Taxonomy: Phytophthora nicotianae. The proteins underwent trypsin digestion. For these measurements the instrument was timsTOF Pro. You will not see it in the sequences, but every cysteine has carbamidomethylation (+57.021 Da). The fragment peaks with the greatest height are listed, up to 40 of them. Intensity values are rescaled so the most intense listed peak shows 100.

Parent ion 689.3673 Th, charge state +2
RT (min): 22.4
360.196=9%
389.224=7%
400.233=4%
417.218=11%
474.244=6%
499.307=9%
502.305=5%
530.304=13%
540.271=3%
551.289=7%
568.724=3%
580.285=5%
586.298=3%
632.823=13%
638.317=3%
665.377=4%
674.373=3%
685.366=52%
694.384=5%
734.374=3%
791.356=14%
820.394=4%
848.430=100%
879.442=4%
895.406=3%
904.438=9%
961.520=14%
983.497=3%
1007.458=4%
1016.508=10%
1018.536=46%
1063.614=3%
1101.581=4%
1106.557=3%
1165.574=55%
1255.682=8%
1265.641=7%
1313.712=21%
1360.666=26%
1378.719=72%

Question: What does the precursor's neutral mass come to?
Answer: (m/z − 1.00728) × 2 = 1376.720 Da.

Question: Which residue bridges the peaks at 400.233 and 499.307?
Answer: The gap equals 99.074 and corresponds to valine (V), which has a residue mass of 99.068.

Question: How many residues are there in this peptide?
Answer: Residue count: 12.

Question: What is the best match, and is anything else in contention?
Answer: IVM(ox)GLYGEVQPR
P(correct): 99%

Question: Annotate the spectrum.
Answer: 360.196 (b3) | 389.224 (a4) | 400.233 (y3) | 417.218 (b4) | 499.307 (y4) | 502.305 (a5) | 530.304 (b5) | 632.823 (y11²⁺) | 685.366 (y6) | 848.430 (y7) | 879.442 (b8) | 961.520 (y8) | 1018.536 (y9) | 1101.581 (y10-CH4SO) | 1106.557 (b10) | 1165.574 (y10)

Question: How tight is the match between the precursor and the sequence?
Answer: The deviation from the calculated m/z of 689.3634 is +5.7 ppm.